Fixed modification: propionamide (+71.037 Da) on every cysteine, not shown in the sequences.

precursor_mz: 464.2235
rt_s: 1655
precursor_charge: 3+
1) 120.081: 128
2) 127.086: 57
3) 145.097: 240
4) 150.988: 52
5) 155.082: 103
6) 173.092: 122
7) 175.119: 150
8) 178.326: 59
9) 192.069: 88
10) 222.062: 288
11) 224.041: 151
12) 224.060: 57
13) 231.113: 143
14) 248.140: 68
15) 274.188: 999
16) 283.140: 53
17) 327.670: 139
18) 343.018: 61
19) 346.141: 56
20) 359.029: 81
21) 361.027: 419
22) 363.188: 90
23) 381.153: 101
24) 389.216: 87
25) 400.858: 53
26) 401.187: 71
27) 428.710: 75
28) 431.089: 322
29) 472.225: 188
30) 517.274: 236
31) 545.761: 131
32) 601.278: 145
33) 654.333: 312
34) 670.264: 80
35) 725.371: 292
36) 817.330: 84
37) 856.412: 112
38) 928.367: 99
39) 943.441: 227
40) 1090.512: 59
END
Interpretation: ATQFSMAHQDVR
Match confidence: 0.99
Modified residues: none | Matched intensity: 64% | Bond coverage: 10 of 11 | Neutral mass: 1389.649 Da
Ions assigned:
immonium F 120.081
a2 145.097
b2-18 155.082
b2 173.092
y1 175.119
y2 274.188
b3-18 283.140
y5^2 327.670
y6^2 363.188
HQD internal 381.153
y3 389.216
y7^2 428.710
y8^2 472.225
y4 517.274
y9^2 545.761
y10-17^2 601.278
y5 654.333
y6 725.371
y7 856.412
y8 943.441
y9 1090.512

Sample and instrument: Sample conditions: organism: Arabidopsis thaliana; material: recombinant DMC1 protein purified from Escherichia coli; treatment: in vitro ubiquitination assay. The digest was prepared with trypsin. Mass spectrometer used: Orbitrap Fusion Lumos.